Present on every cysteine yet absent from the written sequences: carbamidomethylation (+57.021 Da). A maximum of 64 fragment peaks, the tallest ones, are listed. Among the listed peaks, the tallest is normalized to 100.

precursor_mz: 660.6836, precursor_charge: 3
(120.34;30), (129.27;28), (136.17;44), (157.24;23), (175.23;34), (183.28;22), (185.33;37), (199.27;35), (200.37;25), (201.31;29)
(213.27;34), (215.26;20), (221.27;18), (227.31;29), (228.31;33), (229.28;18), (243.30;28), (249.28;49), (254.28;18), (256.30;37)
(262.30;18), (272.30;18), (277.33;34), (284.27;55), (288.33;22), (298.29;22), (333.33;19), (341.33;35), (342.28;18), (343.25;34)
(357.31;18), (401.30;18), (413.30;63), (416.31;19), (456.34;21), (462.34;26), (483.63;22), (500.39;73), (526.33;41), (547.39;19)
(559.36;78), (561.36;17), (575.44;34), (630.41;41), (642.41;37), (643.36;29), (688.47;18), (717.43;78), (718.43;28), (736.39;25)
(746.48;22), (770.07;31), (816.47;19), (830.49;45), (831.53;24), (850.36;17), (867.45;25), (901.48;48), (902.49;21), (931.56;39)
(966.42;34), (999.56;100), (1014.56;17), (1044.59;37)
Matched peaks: 175.23 = y1 +R, 272.30 = y2 +P, 746.48 = y6, 999.56 = y9 +PGV, 500.39 = y9^2+, 284.27 = b2 +[Delta:H(2)C(2)]-AW, 413.30 = b3 +E, 526.33 = b4 +L, 157.24 = y1-H2O, 254.28 = y2-H2O, 736.39 = b6-NH3, 559.36 = b10-H2O^2+, 256.30 = a2
Candidate: [Delta:H(2)C(2)]-AWELINDIPGVSCVKPR
Match probability: 0.90
Mods: an acetaldehyde adduct on the N-terminus
Matched intensity: 29%
Measured neutral mass: 1979.029 Da
Order not shown by the fragments: A1-W2, I5-I8, P9-V11, S12-K15

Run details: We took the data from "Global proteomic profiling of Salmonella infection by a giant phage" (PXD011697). Sample conditions: organism: Salmonella enterica serovar Typhimurium; material: cells; medium: M9CA medium with glucose. The peptides come from proteins digested with trypsin. Tandem mass spectra were obtained on Orbitrap Fusion Lumos. Expect fragment mass errors of up to 0.5 m/z.